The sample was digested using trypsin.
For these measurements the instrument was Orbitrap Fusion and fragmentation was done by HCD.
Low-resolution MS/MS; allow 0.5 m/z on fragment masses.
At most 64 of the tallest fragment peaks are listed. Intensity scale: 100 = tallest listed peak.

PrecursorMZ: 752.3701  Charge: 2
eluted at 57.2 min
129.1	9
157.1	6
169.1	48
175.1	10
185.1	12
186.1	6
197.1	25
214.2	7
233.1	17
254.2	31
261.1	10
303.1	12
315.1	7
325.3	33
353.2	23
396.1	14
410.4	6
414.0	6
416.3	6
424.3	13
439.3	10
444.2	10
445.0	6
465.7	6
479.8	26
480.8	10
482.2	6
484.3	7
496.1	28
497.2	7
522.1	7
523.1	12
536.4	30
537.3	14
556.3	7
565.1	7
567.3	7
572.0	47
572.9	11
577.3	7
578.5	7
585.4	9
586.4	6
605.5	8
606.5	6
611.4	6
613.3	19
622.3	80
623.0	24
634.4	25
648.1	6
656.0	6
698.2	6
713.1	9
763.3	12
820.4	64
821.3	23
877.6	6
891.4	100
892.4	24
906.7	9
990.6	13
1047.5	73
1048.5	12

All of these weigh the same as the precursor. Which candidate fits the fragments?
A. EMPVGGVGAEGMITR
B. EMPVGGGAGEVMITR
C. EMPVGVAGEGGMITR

Selected: C, EMPVGVAGEGGMITR.

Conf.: 99%
Peak labels: y1+ = 175.1; y5+ = 577.3; y6+ = 634.4; y7+ = 763.3; y8+ = 820.4; y9+ = 891.4; y10+ = 990.6; y11+ = 1047.5; y13++ = 622.3; b2+ = 261.1; b6+ = 613.3; y1-H2O+ = 157.1; b4-H2O+ = 439.3; b5-H2O+ = 496.1; a2+ = 233.1; a6+ = 585.4; y8+ isotope = 821.3; y9+ isotope = 892.4; y11+ isotope = 1048.5